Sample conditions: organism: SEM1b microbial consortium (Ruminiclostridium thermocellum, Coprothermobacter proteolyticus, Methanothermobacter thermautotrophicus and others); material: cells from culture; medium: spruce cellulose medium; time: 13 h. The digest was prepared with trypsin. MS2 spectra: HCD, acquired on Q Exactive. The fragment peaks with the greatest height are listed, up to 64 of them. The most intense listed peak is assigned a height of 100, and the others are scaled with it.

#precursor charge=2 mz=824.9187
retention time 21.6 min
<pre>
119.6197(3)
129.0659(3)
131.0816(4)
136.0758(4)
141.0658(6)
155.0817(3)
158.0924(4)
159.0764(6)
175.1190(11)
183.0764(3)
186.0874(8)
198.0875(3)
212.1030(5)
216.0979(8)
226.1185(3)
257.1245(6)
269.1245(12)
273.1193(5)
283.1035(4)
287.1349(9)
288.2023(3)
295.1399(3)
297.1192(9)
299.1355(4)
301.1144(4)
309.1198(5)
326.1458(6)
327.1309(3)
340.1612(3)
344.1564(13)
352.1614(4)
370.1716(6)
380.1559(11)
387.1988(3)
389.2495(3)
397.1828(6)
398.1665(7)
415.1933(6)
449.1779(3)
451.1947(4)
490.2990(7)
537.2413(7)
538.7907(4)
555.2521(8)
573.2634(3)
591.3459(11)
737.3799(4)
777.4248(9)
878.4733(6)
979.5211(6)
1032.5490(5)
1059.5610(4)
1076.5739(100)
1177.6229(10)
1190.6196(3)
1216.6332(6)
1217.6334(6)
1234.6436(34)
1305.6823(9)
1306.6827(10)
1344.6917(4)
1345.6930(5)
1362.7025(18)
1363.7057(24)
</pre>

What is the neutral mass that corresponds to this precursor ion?
The value is 1647.823 Da, the product of (m/z − 1.00728) and 2.

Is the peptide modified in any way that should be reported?
No reportable modification.

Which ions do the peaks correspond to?
int GA = 129.0659; a2 = 131.0816; b2-H2O = 141.0658; y1-NH3 = 158.0924; b2 = 159.0764; y1 = 175.1190; int QG = 186.0874; int SQ-H2O = 198.0875; int SQ = 216.0979; int QGA = 257.1245; b3-H2O = 269.1245; int SQG = 273.1193; b3 = 287.1349; y2 = 288.2023; b4-H2O = 326.1458; b4-NH3 = 327.1309; b4 = 344.1564; a5 = 387.1988; y3 = 389.2495; b5-H2O = 397.1828; b5-NH3 = 398.1665; b5 = 415.1933; y4 = 490.2990; y9++ = 538.7907; b7-H2O = 555.2521; b7 = 573.2634; y5 = 591.3459; y6 = 777.4248; y7 = 878.4733; y8 = 979.5211; y9 = 1076.5739; y10 = 1177.6229; y11-H2O = 1216.6332; y11-H2O isotope = 1217.6334; y11 = 1234.6436; y12 = 1305.6823; y12 isotope = 1306.6827; y13-H2O = 1344.6917; y13-H2O isotope = 1345.6930; y13 = 1362.7025; y13 isotope = 1363.7057

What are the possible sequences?
ASQGAGTPTTWTTTLR
Match confidence: firm
Next best: n/a

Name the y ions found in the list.
y1, y2, y3, y4, y5, y6, y7, y8, y9, y10, y11, y12 and y13.